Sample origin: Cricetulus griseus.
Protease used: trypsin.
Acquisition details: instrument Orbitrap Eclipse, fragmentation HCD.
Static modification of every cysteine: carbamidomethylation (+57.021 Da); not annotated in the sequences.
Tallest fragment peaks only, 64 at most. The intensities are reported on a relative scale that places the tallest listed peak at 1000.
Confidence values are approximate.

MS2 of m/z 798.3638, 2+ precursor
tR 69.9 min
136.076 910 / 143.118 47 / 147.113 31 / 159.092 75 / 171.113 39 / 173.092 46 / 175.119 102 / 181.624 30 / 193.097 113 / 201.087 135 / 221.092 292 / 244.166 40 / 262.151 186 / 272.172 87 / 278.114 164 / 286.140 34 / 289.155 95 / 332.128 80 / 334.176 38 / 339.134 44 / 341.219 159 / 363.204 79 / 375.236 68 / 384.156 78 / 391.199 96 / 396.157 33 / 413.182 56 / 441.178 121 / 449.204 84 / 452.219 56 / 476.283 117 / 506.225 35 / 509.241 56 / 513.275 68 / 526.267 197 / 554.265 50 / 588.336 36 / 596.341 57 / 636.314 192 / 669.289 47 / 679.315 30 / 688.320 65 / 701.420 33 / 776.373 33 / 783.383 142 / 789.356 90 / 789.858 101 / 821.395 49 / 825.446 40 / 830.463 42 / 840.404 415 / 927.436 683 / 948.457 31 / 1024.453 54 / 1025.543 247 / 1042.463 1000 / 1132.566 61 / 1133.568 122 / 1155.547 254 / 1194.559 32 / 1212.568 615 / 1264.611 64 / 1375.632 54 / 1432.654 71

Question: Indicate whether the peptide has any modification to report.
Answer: No modifications to list.

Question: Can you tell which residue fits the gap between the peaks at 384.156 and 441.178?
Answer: Between the peaks lies a gap of 57.022, matching glycine (G), for which the residue mass is 57.021.

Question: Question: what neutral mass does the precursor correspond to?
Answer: The neutral mass is 1594.713 Da, from (m/z − 1.00728) × 2.

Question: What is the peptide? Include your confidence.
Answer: YGYGLDSGFCTISR
Posterior probability: 99%
Could also be: -

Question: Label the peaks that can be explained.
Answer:
1042.463	y9+
136.076	imm. Y
927.436	y8+
1212.568	y11+
840.404	y7+
221.092	b2+
1155.547	y10+
526.267	a5+
636.314	y5+
262.151	y2+
278.114	int(GYG)
783.383	y6+
441.178	b4+
476.283	y4+
193.097	a2+
175.119	y1+
789.858	prec-H2O++ 13C
391.199	int(GYGL)
789.356	prec-H2O++
449.204	int(YGLD)
384.156	b3+
1432.654	y13+
375.236	y3+
688.320	y12++
413.182	a4+
1375.632	y12+
1024.453	y9-H2O+
554.265	b5+
143.118	int(GL-CO)
669.289	b6+
171.113	int(GL)
334.176	int(YGL)
286.140	int(GLD)
1194.559	y11-H2O+
679.315	y12-H2O++

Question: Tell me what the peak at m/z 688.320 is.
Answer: Ion y12++ is the peak at m/z 688.320: the last 12 residues (YGLDSGFCTISR), charge 2+.

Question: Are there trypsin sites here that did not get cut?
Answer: No, none.

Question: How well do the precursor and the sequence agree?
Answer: Taking 798.3616 as the calculated m/z, the error equals +2.8 ppm.